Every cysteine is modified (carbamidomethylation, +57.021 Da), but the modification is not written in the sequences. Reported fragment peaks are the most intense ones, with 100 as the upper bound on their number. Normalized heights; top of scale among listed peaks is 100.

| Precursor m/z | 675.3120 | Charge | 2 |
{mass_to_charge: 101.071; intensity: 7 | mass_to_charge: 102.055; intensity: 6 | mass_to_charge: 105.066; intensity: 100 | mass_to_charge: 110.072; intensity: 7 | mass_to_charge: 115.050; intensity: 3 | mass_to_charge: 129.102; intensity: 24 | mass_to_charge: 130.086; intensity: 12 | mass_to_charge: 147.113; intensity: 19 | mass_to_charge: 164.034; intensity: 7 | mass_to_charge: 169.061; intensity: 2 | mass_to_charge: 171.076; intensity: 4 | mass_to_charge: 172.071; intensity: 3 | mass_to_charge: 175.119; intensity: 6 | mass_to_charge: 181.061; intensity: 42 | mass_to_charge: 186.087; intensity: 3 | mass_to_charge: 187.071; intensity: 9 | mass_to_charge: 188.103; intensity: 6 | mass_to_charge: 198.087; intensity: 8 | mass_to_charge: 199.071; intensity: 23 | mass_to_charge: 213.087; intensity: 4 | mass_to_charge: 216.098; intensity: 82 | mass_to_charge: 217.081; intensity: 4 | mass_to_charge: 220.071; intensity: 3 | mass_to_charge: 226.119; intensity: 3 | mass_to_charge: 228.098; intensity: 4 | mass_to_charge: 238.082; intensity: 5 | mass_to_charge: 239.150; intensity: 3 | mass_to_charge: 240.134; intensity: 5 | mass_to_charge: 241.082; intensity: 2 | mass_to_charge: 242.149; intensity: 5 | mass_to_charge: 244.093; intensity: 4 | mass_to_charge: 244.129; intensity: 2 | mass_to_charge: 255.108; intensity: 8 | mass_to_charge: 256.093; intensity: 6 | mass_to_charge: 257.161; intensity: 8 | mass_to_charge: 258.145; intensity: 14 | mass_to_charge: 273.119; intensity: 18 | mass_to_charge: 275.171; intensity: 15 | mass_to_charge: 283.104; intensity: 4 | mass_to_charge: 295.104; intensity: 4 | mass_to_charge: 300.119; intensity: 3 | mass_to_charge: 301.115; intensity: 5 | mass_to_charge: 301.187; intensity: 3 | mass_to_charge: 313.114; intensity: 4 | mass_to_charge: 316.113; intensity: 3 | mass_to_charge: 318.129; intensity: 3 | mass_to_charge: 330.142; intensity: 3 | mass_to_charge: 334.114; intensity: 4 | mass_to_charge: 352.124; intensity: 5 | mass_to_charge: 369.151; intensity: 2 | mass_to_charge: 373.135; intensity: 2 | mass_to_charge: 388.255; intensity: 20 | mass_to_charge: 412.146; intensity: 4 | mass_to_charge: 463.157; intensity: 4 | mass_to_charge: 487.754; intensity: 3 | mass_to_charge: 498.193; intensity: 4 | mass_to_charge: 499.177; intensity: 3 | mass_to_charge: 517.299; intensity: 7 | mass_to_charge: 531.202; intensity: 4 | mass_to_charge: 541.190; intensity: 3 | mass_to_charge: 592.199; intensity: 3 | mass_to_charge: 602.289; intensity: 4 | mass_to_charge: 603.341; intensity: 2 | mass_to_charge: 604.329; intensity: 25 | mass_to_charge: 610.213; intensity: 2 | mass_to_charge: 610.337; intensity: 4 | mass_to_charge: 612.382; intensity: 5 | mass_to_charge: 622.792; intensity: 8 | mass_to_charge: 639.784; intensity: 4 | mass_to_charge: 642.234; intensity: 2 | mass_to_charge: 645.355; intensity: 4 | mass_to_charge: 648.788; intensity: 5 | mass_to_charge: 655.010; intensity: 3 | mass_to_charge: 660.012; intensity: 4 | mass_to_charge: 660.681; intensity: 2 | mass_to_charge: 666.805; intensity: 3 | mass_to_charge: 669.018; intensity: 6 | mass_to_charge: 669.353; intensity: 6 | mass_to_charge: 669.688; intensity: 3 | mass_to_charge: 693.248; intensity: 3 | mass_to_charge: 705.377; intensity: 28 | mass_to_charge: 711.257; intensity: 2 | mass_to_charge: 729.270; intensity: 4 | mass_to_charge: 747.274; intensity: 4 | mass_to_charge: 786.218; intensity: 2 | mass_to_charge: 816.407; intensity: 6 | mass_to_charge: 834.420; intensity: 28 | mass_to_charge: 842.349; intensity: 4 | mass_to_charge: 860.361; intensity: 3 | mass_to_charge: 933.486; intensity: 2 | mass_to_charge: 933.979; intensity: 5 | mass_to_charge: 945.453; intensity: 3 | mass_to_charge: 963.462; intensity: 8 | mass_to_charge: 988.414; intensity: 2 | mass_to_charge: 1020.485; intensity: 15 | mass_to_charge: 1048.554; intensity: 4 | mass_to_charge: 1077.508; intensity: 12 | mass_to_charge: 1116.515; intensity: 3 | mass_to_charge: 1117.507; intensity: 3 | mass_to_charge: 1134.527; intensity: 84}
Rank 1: SQGGGEETSEIQK (99%)
Mods: none; Elemental formula: C53H88N16O25; Calculated monoisotopic mass: 1348.6107 Da; Precursor mass error: -0.9 ppm; Explained intensity: 64%; Bond coverage: 11 of 12; Stretches of unproven order: S1-Q2
What each peak is:
- 1134.527: y11
- 216.098: b2
- 705.377: y6
- 834.420: y7
- 604.329: y5
- 129.102: y1-H2O
- 199.071: b2-NH3
- 388.255: y3
- 147.113: y1
- 273.119: b3
- 1020.485: y9
- 275.171: y2
- 258.145: y2-NH3
- 1077.508: y10
- 130.086: y1-NH3
- 187.071: internal GE
- 257.161: y2-H2O
- 963.462: y8
- 622.792: y12-H2O++
- 198.087: b2-H2O
- 255.108: b3-H2O
- 517.299: y4
- 101.071: imm(Q)
- 256.093: b3-NH3
- 102.055: imm(E)
- 816.407: y7-H2O
- 188.103: a2
- 301.115: internal GGGE
- 242.149: internal IQ
- 729.270: b8-NH3
- 244.093: internal GGE
- 313.114: b4-NH3
- 217.081: internal SE
- 498.193: b6-H2O
- 1117.507: y11-NH3
- 115.050: internal GG
- 318.129: internal ETS
- 300.119: internal ETS-H2O
- 1116.515: y11-H2O
- 666.805: p-NH3++
- 172.071: internal GGG
- 330.142: b4
- 316.113: internal GEE
- 186.087: internal QG
- 499.177: b6-NH3
- 945.453: y8-H2O
- 373.135: internal GGEE
- 169.061: internal GE-H2O
- 369.151: b5-H2O

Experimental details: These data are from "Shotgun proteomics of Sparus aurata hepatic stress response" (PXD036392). The material is from Sparus aurata. Recorded for this sample: material: liver; trial: net handling; time: 45 days. Cleaved with trypsin. For these measurements the instrument was Q Exactive.